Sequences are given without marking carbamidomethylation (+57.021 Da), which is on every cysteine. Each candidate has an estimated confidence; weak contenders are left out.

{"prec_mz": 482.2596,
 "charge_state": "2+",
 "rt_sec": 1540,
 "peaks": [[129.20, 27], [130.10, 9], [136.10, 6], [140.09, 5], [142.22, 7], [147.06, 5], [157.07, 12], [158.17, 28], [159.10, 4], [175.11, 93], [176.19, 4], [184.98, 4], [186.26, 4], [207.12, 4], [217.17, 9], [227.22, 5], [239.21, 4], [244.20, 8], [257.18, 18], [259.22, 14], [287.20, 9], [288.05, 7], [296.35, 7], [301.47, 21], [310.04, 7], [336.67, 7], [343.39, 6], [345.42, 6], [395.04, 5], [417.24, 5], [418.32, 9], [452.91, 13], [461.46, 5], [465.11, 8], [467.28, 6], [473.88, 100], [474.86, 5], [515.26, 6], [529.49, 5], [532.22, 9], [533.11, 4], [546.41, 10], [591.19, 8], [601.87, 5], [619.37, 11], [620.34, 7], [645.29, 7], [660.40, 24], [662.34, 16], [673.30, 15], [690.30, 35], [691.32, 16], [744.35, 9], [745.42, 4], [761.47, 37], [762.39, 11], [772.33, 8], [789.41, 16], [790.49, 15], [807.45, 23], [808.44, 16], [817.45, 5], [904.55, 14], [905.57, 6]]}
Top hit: RFNNSAVR
Confidence: 99%
Close rivals: -
Modified residues: none; Calculated monoisotopic mass: 962.5046 Da; Mass error: +0.0 ppm; Intensity explained: 51%; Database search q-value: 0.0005; Residues whose order the peaks leave open: none
Assignments: 129.20 a1+ | 157.07 y1-H2O+ | 158.17 y1-NH3+ | 175.11 y1+ | 257.18 y2-NH3+ | 287.20 b2-NH3+ | 418.32 b3+ | 515.26 b4-NH3+ | 532.22 b4+ | 533.11 b4+ iso1 | 546.41 y5+ | 619.37 b5+ | 660.40 y6+ | 662.34 a6+ | 673.30 b6-NH3+ | 690.30 b6+ | 691.32 b6+ iso1 | 761.47 a7+ | 772.33 b7-NH3+ | 789.41 b7+ | 807.45 y7+

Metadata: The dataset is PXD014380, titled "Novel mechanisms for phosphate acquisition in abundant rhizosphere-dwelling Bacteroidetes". Derived from Flavobacterium sp. 316. Experimental condition: strain: DSM2064 (UW101); treatment: phosphate replete; dose: 1.4 mM KH2PO4; medium: Minimal A medium with glucose. Protein digestion was performed with trypsin. Acquisition instrument: Orbitrap Fusion ETD. Fragments were measured at unit resolution, so match them within 0.5 m/z.